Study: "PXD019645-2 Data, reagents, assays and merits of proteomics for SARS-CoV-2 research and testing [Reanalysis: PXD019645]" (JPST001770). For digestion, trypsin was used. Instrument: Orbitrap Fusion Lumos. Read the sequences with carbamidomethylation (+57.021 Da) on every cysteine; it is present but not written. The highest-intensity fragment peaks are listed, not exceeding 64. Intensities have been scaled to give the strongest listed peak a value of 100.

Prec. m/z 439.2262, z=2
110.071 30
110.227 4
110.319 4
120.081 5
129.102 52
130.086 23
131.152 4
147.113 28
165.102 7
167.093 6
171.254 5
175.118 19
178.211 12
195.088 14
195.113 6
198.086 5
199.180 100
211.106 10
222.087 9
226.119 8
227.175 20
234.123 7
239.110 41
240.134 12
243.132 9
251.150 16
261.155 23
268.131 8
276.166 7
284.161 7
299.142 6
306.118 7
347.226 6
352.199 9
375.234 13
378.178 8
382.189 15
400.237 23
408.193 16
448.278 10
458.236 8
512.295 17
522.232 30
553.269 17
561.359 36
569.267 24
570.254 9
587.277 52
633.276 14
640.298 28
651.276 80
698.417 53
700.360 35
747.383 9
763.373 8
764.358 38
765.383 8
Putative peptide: LLENM[+15.9949]NK
Reliability: strong
Runners-up: ILEM[+15.9949]NNK [very weak]
The fragments do not clearly separate these candidates.
Chemical formula: C36H64N10O13S | Monoisotopic mass: 876.4375 Da | Explained intensity: 47% | Bonds covered: 6 of 6 | Order not shown by the fragments: none
Ion assignments (first sequence):
199.180	a(2)
651.276	y(5)
587.277	y(5)-CH4SO
129.102	y(1)-H2O
764.358	y(6)
700.360	y(6)-CH4SO
522.232	y(4)
147.113	y(1)
130.086	y(1)-NH3
261.155	y(2)
227.175	b(2)
408.193	y(3)
458.236	y(4)-CH4SO